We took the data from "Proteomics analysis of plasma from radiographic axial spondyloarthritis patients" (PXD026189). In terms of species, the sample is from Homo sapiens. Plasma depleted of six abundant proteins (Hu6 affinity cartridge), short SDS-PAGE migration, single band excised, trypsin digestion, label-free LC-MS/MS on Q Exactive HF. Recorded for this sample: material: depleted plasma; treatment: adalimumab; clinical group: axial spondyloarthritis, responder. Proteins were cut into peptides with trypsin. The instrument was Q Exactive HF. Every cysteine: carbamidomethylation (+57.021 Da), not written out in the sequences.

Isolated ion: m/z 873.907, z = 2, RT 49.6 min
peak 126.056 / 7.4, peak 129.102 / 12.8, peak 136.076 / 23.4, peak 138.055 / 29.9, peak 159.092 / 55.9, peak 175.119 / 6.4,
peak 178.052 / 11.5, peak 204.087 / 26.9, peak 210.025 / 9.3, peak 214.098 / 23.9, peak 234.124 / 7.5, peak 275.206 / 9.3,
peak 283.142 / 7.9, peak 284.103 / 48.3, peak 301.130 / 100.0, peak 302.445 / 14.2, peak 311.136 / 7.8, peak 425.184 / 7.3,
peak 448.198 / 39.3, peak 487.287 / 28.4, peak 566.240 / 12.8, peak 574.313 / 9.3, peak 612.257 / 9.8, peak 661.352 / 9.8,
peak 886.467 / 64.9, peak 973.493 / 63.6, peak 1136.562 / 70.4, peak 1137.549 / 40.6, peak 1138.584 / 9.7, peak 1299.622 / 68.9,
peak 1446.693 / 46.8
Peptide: WNFYYSPQSSPDKK, probability 0.99
Chemical formula: C82H111N19O24
Calculated mass: 1745.8049 Da
Bond coverage: 9 of 13
Precursor neutral mass: 1745.799 Da
Assigned peaks: 129.102 (y1-H2O), 136.076 (imm. Y), 159.092 (imm. W), 275.206 (y2), 284.103 (b2-NH3), 301.130 (b2), 425.184 (internal NFY), 448.198 (b3), 487.287 (y4), 574.313 (y5), 661.352 (y6), 886.467 (y8), 973.493 (y9), 1136.562 (y10), 1299.622 (y11), 1446.693 (y12)